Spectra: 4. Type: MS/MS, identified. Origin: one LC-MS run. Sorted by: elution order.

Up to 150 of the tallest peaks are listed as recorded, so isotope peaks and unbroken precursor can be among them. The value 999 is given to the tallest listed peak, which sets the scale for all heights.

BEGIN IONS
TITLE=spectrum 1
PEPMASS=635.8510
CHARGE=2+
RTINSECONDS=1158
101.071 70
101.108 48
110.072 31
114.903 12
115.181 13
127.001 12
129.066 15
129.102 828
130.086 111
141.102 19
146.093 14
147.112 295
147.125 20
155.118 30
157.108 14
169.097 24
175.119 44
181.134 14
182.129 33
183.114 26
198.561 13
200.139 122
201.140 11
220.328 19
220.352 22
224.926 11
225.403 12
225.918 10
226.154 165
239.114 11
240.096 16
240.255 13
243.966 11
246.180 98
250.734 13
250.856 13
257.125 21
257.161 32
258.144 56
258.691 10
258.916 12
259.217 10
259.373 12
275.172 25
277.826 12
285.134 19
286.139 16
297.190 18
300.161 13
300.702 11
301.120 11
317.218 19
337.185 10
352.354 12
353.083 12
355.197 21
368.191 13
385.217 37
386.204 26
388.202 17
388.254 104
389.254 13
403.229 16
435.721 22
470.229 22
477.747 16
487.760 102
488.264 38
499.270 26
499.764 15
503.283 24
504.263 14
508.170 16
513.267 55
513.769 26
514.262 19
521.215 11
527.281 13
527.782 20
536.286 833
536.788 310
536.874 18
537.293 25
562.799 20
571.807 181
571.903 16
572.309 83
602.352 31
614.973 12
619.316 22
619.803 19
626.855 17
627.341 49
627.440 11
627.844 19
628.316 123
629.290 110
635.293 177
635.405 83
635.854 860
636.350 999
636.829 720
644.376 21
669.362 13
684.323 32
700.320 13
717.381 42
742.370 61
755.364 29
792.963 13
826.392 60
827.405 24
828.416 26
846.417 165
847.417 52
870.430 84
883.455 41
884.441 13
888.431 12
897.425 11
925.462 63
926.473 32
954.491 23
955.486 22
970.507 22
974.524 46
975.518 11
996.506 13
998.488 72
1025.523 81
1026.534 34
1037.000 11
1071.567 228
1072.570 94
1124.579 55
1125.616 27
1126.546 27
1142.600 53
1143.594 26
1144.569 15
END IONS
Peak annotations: 101.108 (a1), 129.102 (y1-18), 130.086 (y1-17), 141.102 (internal AP-28), 147.112 (y1), 169.097 (internal AP), 182.129 (b2-18), 183.114 (b2-17), 200.139 (b2), 201.140 (b2 iso1), 226.154 (internal PK), 246.180 (y2), 258.144 (internal KE), 286.139 (internal VDA), 297.190 (b3), 317.218 (y3), 337.185 (internal PKE-18), 355.197 (internal PKE), 388.254 (y4), 389.254 (y4 iso1), 477.747 (b9^2), 487.760 (y9^2), 488.264 (y9^2 iso1), 503.283 (y5), 504.263 (b10-18^2), 513.267 (b10^2), 513.769 (b10^2 iso1), 527.281 (y10-18^2), 536.286 (y10^2), 536.788 (y10^2 iso1), 537.293 (y10^2 iso2), 562.799 (b11^2), 571.807 (y11^2), 572.309 (y11^2 iso1), 602.352 (y6), 627.341 (parent-17^2), 627.844 (parent-17^2 iso1), 635.854 (parent^2), 636.350 (parent^2 iso1), 669.362 (b6), 684.323 (internal PKEDVD), 717.381 (y7), 828.416 (y8-18), 846.417 (y8), 847.417 (y8 iso1), 883.455 (b8), 954.491 (b9), 955.486 (b9 iso1), 974.524 (y9), 1025.523 (b10), 1026.534 (b10 iso1), 1071.567 (y10), 1072.570 (y10 iso1), 1124.579 (b11), 1142.600 (y11)
Proposed sequence: KAPKEDVDAAVK
Probability correct: 99%
Likely interfering peptide: RVEEDIQQQK/2 at m/z 636.83, with 275.172 (y2), 385.217 (b3), 403.229 (y3), 514.262 (b4), 629.290 (b5), 742.370 (b6), 870.430 (b7), 998.488 (b8), 1126.546 (b9)

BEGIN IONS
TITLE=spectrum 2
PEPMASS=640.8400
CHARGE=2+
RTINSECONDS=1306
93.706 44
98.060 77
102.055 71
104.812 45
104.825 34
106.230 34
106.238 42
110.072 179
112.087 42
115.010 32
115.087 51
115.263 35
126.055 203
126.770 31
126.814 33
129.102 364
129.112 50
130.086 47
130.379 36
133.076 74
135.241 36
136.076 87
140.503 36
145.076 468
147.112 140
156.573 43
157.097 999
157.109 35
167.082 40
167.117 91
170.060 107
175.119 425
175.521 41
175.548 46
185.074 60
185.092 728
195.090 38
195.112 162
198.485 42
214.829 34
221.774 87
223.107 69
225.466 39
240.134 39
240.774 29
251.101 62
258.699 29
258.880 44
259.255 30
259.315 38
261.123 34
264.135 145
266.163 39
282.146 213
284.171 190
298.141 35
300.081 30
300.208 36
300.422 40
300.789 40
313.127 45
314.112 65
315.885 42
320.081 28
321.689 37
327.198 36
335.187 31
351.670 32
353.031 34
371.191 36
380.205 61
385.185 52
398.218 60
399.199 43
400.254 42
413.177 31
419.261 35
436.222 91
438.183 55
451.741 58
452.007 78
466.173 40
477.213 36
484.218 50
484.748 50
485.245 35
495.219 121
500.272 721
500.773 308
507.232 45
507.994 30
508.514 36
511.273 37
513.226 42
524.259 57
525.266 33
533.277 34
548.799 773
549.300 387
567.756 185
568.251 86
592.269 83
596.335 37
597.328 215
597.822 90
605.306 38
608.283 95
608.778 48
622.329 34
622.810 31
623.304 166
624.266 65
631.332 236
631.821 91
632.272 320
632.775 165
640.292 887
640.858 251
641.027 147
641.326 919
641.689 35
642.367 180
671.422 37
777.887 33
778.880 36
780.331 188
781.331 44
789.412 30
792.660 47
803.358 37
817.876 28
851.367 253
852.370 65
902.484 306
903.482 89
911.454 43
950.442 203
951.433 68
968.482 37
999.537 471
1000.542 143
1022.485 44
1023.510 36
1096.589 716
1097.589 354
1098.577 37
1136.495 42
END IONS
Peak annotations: 112.087 (imm(R-17)), 129.102 (y1-18), 129.112 (imm(R)), 130.086 (y1-17), 136.076 (imm(Y)), 147.112 (y1), 157.097 (a2), 167.082 (b2-18), 167.117 (internal PP-28), 185.092 (b2), 195.112 (internal PP), 261.123 (internal PY), 264.135 (b3-18), 282.146 (b3), 321.689 (y6^2), 451.741 (y8^2), 500.272 (y9^2), 500.773 (y9^2 iso1), 548.799 (y10^2), 549.300 (y10^2 iso1), 597.328 (y11^2), 902.484 (y8), 903.482 (y8 iso1), 999.537 (y9), 1000.542 (y9 iso1), 1096.589 (y10), 1097.589 (y10 iso1)
Proposed sequence: SPPPPYPGNARK
Probability correct: 98%

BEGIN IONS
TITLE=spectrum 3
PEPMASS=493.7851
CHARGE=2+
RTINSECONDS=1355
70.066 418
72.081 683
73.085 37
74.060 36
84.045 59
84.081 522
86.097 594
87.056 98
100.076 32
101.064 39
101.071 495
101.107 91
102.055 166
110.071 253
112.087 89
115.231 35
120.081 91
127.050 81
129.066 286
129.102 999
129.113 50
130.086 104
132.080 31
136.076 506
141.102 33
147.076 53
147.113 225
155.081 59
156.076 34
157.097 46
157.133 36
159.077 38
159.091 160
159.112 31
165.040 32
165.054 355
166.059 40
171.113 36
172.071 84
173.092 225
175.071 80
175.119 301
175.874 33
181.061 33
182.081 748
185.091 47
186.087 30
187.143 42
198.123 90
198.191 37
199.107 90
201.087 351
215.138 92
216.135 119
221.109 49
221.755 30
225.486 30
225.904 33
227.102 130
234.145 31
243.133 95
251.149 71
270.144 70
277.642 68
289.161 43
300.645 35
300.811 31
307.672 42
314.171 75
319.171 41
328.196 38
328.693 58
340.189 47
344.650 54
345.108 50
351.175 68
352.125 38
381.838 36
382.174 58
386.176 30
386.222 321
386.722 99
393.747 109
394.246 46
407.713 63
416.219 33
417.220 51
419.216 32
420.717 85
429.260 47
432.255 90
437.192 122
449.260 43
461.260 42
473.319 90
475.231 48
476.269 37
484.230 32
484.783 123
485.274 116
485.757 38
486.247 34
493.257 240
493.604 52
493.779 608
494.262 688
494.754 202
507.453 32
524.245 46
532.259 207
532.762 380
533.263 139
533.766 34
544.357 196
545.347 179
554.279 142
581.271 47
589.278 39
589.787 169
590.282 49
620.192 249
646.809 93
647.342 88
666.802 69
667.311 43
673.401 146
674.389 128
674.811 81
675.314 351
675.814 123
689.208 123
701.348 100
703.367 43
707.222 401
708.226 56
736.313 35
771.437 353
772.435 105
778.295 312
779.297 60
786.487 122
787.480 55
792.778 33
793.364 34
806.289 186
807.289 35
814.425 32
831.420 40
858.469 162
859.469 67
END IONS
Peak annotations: 70.066 (imm(P)), 84.045 (imm(E-18)), 84.081 (imm(K-17)), 86.097 (imm(L/I)), 101.107 (a1), 102.055 (imm(E)), 112.087 (imm(R-17)), 129.113 (imm(R)), 175.119 (y1), 198.123 (b2-18), 199.107 (b2-17), 216.135 (b2), 319.171 (y3), 328.693 (y6-18^2), 340.189 (internal PEI), 386.222 (y7^2), 386.722 (y7^2 iso1), 432.255 (y4), 484.783 (parent-18^2), 485.274 (parent-17^2), 545.347 (y5), 674.389 (y6), 771.437 (y7), 772.435 (y7 iso1), 858.469 (y8), 859.469 (y8 iso1)
Proposed sequence: KSPEIISGR
Probability correct: 99%
Likely interfering peptide: SSLFHQGGR/2 at m/z 494.75, with 175.071 (b2), 289.161 (y3), 417.220 (y4), 554.279 (y5), 701.348 (y6)

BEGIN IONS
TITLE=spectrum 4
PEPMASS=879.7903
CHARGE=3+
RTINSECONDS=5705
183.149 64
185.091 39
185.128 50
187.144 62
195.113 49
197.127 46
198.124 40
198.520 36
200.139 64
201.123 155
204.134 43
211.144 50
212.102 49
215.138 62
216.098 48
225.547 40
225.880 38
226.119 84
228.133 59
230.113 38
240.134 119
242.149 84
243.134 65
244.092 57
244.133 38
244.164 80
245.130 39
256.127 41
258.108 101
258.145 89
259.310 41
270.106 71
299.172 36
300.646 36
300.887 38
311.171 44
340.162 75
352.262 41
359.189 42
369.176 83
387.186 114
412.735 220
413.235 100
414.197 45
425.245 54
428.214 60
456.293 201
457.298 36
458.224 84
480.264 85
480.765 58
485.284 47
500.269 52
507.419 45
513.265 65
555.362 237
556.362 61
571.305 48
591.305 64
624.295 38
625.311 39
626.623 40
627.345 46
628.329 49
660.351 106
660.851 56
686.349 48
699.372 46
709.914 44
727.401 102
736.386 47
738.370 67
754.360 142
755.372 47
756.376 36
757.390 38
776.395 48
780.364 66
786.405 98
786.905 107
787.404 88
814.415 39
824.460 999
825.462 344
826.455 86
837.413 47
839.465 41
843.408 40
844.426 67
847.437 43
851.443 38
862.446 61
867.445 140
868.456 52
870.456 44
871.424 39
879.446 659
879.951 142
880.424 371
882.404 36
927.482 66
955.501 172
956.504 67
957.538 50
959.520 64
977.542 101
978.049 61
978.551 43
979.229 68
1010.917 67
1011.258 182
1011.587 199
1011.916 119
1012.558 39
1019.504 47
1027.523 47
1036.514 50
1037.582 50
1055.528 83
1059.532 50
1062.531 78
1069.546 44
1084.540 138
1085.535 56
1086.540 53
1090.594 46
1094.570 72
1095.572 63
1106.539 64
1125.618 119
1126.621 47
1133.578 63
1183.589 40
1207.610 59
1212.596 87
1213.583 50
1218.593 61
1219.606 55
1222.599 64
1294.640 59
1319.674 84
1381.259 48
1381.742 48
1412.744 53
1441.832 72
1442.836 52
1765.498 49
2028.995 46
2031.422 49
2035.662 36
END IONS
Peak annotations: 240.134 (b3-18), 258.145 (b3), 270.106 (internal PGD), 299.172 (internal LQG), 359.189 (a4), 369.176 (b4-18), 387.186 (b4), 412.735 (y8^2), 413.235 (y8^2 iso1), 428.214 (internal IADQ), 456.293 (y4), 457.298 (y4 iso1), 458.224 (internal SLQE), 500.269 (b5), 555.362 (y5), 556.362 (y5 iso1), 571.305 (b6), 727.401 (y7), 824.460 (y8), 825.462 (y8 iso1), 847.437 (y16-17^2), 927.482 (b9), 955.501 (y9), 956.504 (y9 iso1), 1055.528 (b10), 1069.546 (y20^2), 1084.540 (y10), 1085.535 (y10 iso1), 1086.540 (y10 iso2), 1207.610 (b12-18), 1212.596 (y11), 1294.640 (b13-18)
Proposed sequence: GSLEIADQLQGLSLQEMPGDVPLAR
Probability correct: 99%

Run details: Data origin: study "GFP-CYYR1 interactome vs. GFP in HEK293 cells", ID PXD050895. Sample species: Homo sapiens. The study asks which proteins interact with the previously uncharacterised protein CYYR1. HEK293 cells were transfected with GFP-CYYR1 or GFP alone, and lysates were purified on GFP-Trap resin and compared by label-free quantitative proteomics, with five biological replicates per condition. The sample: strain: HEK293; material: cell lysate; extract: GFP-Trap affinity pull-down. Cleavage enzyme: trypsin. Spectra were acquired by HCD fragmentation; the instrument was Q Exactive HF-X.